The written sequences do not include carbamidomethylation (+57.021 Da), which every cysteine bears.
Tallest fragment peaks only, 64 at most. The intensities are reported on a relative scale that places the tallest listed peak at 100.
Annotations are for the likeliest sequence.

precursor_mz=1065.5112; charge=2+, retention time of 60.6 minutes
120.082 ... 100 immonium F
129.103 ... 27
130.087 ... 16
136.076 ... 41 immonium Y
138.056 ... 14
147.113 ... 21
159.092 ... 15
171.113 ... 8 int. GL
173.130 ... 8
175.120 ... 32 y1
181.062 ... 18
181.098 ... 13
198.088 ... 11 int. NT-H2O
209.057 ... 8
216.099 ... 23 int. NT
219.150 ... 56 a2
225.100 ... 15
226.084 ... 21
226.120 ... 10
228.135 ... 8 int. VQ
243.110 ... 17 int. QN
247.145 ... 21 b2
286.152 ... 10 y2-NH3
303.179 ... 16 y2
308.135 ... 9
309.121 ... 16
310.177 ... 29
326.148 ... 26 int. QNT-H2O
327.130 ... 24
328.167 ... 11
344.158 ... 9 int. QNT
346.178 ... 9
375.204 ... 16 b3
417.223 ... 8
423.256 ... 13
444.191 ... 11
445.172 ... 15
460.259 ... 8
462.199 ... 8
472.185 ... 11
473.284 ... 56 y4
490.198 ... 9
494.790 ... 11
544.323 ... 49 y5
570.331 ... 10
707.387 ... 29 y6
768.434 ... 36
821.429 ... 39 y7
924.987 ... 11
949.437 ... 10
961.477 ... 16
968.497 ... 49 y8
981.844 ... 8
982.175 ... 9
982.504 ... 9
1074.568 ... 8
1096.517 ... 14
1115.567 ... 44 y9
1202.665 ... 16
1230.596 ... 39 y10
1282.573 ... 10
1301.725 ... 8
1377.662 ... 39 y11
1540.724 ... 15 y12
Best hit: FVQNTYFDFFNYAGLQR (confidence 99%)
PTMs: none
Chemical formula: C102H136N24O27
Monoisotopic mass: 2129.0007 Da
Precursor error: +3.4 ppm
Bonds covered: 13 of 16
Precursor neutral mass: 2129.008 Da

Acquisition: The sample is from Homo sapiens. Fragmented using HCD.